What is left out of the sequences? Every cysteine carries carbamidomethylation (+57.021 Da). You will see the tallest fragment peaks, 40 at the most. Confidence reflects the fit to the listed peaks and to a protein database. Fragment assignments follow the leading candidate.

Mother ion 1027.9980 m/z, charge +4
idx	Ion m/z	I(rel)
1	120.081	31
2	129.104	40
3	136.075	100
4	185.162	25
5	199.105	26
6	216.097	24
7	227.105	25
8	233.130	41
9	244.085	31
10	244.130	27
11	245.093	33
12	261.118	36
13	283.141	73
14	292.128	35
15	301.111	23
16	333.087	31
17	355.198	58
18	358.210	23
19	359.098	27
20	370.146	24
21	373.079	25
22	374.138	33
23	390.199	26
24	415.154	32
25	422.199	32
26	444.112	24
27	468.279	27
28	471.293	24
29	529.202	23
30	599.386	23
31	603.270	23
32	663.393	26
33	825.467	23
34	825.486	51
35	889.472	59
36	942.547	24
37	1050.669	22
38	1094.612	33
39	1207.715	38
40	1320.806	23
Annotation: y3 +M(ox)QK 422.199 | y5 +KL 663.393 | y7 +PE 889.472 | b3 +CGD 333.087 | y1-H2O 129.104 | y3-CH4SO 358.210 | y4-CH4SO 471.293 | y5-CH4SO 599.386 | y7-CH4SO 825.486 | imm. F 120.081
Possible peptides:
- CGDGAFLLTTTPRPVIVEPM(ox)EQFDDEDGLPEKLM(ox)QK	60%

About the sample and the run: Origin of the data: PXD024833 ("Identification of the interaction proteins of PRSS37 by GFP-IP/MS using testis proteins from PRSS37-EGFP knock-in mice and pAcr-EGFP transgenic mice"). Origin (species): Mus musculus. Experimental condition: material: testis; genotype: pAcr-EGFP transgenic; extract: anti-GFP immunoprecipitation. The proteins underwent trypsin digestion. MS/MS acquired on TripleTOF 5600.